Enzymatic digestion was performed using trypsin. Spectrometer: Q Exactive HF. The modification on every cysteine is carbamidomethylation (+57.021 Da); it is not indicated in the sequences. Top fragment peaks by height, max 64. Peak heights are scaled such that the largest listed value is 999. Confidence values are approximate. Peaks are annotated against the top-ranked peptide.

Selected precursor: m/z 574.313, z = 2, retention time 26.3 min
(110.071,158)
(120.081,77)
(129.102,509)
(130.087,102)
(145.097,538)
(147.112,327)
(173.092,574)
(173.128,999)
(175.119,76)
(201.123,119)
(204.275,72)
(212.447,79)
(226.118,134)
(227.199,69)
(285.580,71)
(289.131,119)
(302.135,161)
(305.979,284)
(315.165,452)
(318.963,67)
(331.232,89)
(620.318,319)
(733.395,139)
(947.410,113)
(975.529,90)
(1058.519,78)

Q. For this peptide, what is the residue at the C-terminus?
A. Lysine, symbol K.

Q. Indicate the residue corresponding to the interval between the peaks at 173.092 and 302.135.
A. The separation is 129.043, consistent with glutamate (E) at residue mass 129.043.

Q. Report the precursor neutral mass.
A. The m/z less the proton mass (1.00728), all multiplied by 2, is 1146.611 Da.

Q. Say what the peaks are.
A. 147.112 y1 | 620.318 y5 | 975.529 y8 | 173.092 b2 | 302.135 b3 | 129.102 y1-18 | 130.087 y1-17 | 145.097 a2

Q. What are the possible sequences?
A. TAELLNACKK
Certainty: 0.99

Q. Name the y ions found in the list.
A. y1, y5 and y8.